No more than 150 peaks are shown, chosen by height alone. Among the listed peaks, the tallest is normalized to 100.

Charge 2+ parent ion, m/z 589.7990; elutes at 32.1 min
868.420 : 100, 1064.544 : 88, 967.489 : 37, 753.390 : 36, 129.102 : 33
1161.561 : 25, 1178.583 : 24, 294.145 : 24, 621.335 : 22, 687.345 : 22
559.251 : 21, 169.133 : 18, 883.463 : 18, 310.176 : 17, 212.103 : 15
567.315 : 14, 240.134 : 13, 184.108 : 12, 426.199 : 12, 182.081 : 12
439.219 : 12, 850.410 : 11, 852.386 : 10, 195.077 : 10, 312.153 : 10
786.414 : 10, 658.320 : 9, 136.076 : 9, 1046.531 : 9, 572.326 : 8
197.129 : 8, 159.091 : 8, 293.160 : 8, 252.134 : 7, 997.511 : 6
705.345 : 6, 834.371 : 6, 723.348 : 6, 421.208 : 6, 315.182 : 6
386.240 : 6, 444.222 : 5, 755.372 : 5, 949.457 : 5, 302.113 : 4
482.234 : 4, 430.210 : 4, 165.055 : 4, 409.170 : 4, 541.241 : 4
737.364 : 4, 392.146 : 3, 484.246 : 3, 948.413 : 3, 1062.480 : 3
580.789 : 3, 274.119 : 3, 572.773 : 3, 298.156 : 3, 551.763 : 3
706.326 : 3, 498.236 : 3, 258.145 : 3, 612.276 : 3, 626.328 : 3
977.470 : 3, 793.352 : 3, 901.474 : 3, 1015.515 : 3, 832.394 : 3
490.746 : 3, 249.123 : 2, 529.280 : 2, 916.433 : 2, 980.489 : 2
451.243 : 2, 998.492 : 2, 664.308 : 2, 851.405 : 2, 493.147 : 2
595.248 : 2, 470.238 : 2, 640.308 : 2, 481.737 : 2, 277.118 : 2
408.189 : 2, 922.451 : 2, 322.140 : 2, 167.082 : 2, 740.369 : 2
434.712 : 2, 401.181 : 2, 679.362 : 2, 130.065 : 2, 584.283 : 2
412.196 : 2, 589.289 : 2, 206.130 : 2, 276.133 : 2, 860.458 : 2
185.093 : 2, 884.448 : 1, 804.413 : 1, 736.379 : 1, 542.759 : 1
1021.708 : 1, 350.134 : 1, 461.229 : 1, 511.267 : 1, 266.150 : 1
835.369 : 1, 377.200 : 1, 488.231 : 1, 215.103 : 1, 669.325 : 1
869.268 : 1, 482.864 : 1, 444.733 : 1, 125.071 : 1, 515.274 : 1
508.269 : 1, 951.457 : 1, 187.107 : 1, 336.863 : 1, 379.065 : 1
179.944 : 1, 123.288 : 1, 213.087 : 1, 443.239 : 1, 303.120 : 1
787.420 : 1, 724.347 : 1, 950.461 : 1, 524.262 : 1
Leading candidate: NPVDWKEKY - 99%
Mods: none; Monoisotopic mass: 1177.5768 Da; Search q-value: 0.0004; Protein match: Procollagen-lysine,2-oxoglutarate 5-dioxygenase 2 (PLOD2, O00469); Residues: 536-544; Measured neutral mass: 1177.583 Da
Peak assignments: immonium Y at 136.08, immonium W at 159.09, int. PV-CO at 169.13, y1 at 182.08, a2 at 184.11, int. VD-CO at 187.11, b2-NH3 at 195.08, int. PV at 197.13, b2 at 212.10, int. VD at 215.10, int. KE-H2O at 240.13, int. KE at 258.15, int. DW-CO at 274.12, b3-H2O at 293.16, b3-NH3 at 294.15, int. DW at 302.11, y2 at 310.18, int. PVD at 312.15, int. WK at 315.18, y5²⁺ at 377.20, int. KEK at 386.24, int. VDW at 401.18, b4-H2O at 408.19, b4-NH3 at 409.17, y3-H2O at 421.21, b4 at 426.20, int. DWK at 430.21, y6²⁺ at 434.71, y3 at 439.22, int. WKE at 444.22, y7²⁺ at 484.25, b8-NH3²⁺ at 490.75, int. PVDW at 498.24, y8-NH3²⁺ at 524.26, int. VDWK at 529.28, int. DWKE at 559.25, y4 at 567.32, parent-H2O²⁺ at 580.79, a5 at 584.28, b5-NH3 at 595.25, b5 at 612.28, int. PVDWK at 626.33, b6-NH3 at 723.35, b6-NH3 13C at 724.35, b6 at 740.37, y5 at 753.39, int. PVDWKE at 755.37, y6-H2O at 850.41, b7-NH3 at 852.39, y6 at 868.42, y7 at 967.49, b8-NH3 at 980.49, b8 at 997.51, y8-H2O at 1046.53, y8 at 1064.54, parent at 1178.58

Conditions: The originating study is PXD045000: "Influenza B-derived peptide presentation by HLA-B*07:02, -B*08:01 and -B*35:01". This one is from Homo sapiens. Data were acquired on peptides that had not been treated with a protease. Acquired on Q Exactive.